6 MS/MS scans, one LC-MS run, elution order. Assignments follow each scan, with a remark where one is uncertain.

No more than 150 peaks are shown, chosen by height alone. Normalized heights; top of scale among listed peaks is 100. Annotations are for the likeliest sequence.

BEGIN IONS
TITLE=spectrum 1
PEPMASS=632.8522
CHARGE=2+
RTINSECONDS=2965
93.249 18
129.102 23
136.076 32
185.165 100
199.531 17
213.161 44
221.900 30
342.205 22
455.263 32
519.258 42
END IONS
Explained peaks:
mz,ion
129.102,y1-H2O
136.076,imm. Y
185.165,a2
213.161,b2
342.205,b3
455.263,y4-CH4SO
519.258,y4
First choice: LVELYKPQM(+15.99)K (high, 90%)
PTMs: oxidation on M9
Monoisotopic mass: 1263.6897 Da
Share of listed intensity explained: 82%
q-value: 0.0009
Measured neutral mass: 1263.690 Da
Order not shown by the fragments: L1-V2, L4-K6, P7-K10

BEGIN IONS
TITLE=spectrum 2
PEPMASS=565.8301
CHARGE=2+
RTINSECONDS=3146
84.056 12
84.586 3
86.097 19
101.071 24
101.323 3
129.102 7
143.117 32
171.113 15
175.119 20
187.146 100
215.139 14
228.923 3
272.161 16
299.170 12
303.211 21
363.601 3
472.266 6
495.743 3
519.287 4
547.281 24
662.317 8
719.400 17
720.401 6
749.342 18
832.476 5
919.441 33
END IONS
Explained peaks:
mz,ion
86.097,imm. L/I
101.071,imm. Q
143.117,a2
171.113,b2
175.119,y1
299.170,b3
303.211,y2
472.266,y8-NH3++
519.287,y4
719.400,y6
720.401,y6 M+1
832.476,y7
First choice: GLQISITDKR (very high, 99%)
PTMs: none
Monoisotopic mass: 1129.6455 Da
Share of listed intensity explained: 42%
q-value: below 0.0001
Measured neutral mass: 1129.646 Da
Order not shown by the fragments: G1-L2, S5-I6, T7-D8

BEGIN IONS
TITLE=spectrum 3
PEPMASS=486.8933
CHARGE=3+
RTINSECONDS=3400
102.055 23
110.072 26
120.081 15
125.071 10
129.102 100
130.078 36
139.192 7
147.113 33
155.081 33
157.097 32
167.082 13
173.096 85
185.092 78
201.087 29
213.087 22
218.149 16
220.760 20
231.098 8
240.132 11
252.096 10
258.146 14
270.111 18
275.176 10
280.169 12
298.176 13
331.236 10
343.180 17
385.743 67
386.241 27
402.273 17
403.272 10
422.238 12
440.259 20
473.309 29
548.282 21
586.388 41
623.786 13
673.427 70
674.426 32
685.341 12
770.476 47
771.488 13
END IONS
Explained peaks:
mz,ion
102.055,imm. E
110.072,imm. H
120.081,imm. F
129.102,y1-H2O
147.113,y1
185.092,a2
213.087,b2
252.096,b3-H2O
258.146,y2-NH3
270.111,b3
275.176,y2
343.180,y5++
548.282,y4
623.786,y10++
685.341,y5
First choice: DPGVEEFHSWQK (very high, 99%)
PTMs: none
Monoisotopic mass: 1457.6575 Da
Share of listed intensity explained: 36%
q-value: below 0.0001
Measured neutral mass: 1457.658 Da
Order not shown by the fragments: D1-P2, V4-F7, S9-W10
Apparently also in the isolation window: AEPSIAALAK (2+), giving b2 201.087, y2 218.149, y3 331.236, y4 402.273, y5 473.309, y7 673.427, y8 770.476

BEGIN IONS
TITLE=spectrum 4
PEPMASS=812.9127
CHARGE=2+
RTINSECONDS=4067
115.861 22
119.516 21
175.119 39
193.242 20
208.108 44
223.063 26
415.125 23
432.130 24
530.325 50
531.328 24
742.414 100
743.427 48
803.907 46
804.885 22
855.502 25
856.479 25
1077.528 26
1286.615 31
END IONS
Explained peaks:
mz,ion
175.119,y1
208.108,b2-H2O
530.325,y4
531.328,y4 M+1
742.414,y6
803.907,parent-H2O++
855.502,y7
1286.615,y11
First choice: QPISDNDIPDIIER (high, 90%)
PTMs: none
Monoisotopic mass: 1623.8104 Da
Share of listed intensity explained: 58%
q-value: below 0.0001
Measured neutral mass: 1623.811 Da
Order not shown by the fragments: Q1-I3, S4-D7, P9-D10, I11-E13

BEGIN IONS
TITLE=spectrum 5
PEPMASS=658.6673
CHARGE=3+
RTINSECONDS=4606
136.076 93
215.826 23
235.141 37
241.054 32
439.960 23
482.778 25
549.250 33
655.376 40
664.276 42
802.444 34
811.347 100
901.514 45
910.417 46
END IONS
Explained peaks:
mz,ion
136.076,imm. Y
549.250,y5
655.376,b6
664.276,y6
802.444,b7
811.347,y7
901.514,b8
910.417,y8
First choice: KIIGNEFVYVFDDEASK (high, 90%)
PTMs: none
Monoisotopic mass: 1972.9782 Da
Share of listed intensity explained: 76%
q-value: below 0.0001
Measured neutral mass: 1972.980 Da
Order not shown by the fragments: K1-E6, D13-K17

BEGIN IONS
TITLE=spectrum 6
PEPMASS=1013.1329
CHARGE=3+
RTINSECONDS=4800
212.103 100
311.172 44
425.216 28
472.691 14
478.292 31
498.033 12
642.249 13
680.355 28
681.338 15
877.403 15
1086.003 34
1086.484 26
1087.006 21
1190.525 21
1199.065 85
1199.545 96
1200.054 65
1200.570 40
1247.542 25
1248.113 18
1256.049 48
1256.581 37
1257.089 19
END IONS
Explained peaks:
mz,ion
311.172,internal-PNV
425.216,internal-PNVN
478.292,y3
680.355,y5
877.403,y7-NH3
1086.003,y19++
1190.525,y21-NH3++
1199.065,y21++
1247.542,y22-NH3++
First choice: SEPNVNPESTTETFTSGAFFVDSDRFR (low, 60%)
Measured neutral mass: 3036.377 Da

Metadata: The study covers Streptococcus pneumoniae TIGR4 and Streptococcus pneumoniae D39. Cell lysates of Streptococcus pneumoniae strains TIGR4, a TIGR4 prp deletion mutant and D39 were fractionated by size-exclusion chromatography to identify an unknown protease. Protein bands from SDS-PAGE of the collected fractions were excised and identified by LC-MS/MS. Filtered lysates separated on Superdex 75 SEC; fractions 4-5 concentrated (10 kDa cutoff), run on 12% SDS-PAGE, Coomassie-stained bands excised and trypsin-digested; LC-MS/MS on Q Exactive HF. Sample details: strain: D39; genotype: wild type; material: cell lysate; extract: size-exclusion fractions 4-5, >10 kDa, SDS-PAGE band. The sample was digested using trypsin. The instrument used was Q Exactive HF.